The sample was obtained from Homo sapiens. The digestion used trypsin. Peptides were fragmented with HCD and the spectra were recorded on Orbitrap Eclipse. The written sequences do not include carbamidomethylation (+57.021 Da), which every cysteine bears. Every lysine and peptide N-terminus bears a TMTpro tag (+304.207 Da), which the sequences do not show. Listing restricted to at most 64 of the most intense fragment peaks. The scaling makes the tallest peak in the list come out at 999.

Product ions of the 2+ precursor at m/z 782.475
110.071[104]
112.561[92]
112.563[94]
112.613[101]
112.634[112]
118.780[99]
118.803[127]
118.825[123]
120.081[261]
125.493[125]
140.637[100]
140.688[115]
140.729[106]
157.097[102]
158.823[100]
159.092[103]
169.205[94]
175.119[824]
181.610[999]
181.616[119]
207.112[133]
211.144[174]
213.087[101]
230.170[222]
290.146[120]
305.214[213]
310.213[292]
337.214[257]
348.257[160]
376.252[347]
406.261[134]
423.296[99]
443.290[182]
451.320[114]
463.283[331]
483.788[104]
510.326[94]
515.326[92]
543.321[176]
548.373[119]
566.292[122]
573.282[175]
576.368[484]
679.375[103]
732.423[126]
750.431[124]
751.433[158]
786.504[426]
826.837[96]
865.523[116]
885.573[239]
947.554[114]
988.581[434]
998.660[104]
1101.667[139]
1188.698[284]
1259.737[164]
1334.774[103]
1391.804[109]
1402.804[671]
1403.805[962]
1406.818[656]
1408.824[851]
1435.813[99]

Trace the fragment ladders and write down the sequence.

With m/z 782.475 and charge 2+, the precursor has a neutral mass of 1562.935 Da.

We read the y series from the C-terminus, starting from water plus a proton (19.018):
y1 175.119: +156.101 = R
y2 290.146: +115.027 = D
y4 566.292: +276.146 = possibly L/I + Y
y5 679.375: +113.083 = L/I
y? 988.581: +309.206 = an unread stretch
y? 1101.667: +113.086 = L/I
y? 1188.698: +87.031 = S
Taking the last y ion from MH+ leaves 375.24 = A with the terminal +304.21

Beginning at a proton (1.007), read the b ions from the N-terminus:
b1 376.252: +375.245 = A with the terminal +304.21
b2 463.283: +87.031 = S
b3 576.368: +113.085 = L/I
b5 786.504: +210.136 = possibly L/I + P
b6 885.573: +99.069 = V
b7 998.660: +113.087 = L/I

From these steps alone: ASL[210.136 Da]VL[276.146 Da]DR. L stands for leucine or isoleucine, which have the same mass.

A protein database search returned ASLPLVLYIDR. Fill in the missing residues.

210.136: PL, 210.137 by calculation
276.146: YI, 276.147 by calculation
Its calculated mass is 1562.936 Da, and the precursor gives 1562.935.

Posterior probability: 0.99
Peaks accounted for: {"175.119": "y(1)", "290.146": "y(2)", "305.214": "whole tag", "310.213": "int PLV", "348.257": "a(1)", "376.252": "b(1)", "423.296": "int LPLV", "463.283": "b(2)", "548.373": "a(3)", "566.292": "y(4)", "576.368": "b(3)", "679.375": "y(5)", "786.504": "b(5)", "885.573": "b(6)", "988.581": "y(8)", "998.660": "b(7)", "1101.667": "y(9)", "1188.698": "y(10)"}